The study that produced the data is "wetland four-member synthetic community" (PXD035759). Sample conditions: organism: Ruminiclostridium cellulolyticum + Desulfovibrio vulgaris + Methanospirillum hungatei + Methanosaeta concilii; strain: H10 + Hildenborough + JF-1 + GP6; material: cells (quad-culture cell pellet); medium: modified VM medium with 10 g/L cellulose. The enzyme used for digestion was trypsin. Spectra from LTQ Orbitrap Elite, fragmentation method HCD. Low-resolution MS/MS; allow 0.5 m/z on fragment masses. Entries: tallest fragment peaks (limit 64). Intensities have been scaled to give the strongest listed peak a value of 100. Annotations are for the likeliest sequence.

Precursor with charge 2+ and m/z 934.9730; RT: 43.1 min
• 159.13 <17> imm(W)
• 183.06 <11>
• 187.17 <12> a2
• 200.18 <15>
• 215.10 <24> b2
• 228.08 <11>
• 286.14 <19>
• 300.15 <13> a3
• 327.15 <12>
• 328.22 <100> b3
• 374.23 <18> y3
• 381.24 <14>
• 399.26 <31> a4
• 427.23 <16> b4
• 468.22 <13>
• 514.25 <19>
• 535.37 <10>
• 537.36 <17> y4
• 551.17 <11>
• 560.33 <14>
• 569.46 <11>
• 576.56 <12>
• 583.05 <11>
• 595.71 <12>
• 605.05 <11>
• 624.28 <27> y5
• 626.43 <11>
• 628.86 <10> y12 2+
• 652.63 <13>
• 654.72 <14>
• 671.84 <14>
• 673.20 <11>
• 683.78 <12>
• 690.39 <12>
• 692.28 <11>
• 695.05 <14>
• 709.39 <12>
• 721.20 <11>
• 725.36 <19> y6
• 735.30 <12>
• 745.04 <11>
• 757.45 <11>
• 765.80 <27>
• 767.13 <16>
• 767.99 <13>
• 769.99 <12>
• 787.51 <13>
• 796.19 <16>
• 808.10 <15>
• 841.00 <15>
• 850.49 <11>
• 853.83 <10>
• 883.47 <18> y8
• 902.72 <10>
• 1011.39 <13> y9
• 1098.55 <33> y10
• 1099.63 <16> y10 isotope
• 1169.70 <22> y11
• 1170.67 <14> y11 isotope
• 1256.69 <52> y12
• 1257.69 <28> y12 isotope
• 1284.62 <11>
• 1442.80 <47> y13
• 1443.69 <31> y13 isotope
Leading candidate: VDLVWSASQSATSYNIK - confident
Modifications: none
Molecular formula: C83H129N21O28
Precursor error: -0.1 ppm
Intensity explained: 52%
Backbone bonds with an ion: 12 of 16
Protein match: Cellulosome anchoring protein cohesin region (Ccel_1543, B8I269)
Observed mass: 1867.931 Da
Order taken from the database: V1-D2, S10-A11, N15-K17